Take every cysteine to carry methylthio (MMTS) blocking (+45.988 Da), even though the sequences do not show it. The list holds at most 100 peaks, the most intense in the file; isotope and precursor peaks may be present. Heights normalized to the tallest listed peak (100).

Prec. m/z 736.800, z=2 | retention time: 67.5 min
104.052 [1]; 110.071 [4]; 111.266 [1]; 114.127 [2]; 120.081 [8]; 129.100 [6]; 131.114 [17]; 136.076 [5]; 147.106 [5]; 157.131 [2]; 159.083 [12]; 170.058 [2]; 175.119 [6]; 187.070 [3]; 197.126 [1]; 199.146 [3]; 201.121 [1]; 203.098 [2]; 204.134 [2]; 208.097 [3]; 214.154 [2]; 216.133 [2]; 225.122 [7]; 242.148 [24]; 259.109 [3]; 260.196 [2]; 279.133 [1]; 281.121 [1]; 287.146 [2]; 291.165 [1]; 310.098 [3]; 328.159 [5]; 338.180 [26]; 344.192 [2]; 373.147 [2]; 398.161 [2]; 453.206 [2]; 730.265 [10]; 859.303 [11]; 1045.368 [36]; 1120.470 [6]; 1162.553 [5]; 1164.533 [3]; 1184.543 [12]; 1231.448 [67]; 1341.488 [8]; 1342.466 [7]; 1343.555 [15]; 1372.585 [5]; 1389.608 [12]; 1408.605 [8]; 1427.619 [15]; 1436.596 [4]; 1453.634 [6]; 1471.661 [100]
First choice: IQWGEECQDYR
Est. probability: 99%
Modifications: only the fixed ones
Chemical formula: C62H89N17O21S2
Intensity explained: 43%
Bond coverage: 7 of 10
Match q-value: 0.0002
Precursor neutral mass: 1471.585 Da
Fragment annotation: 175.119 y1, 338.180 y2, 453.206 y3, 730.265 y5, 859.303 y6, 1045.368 y8, 1231.448 y9, 242.148 b2, 1341.488 y10-H2O, 1342.466 y10-NH3, 225.122 b2-NH3, 214.154 a2, 187.070 internal GE, 373.147 internal WGE, 136.076 Imm-Y

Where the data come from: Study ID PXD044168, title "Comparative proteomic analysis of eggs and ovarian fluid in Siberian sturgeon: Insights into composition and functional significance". The sample originates from Acipenser baerii. Proteins were cut into peptides with trypsin. Which instrument? Orbitrap Exploris 480.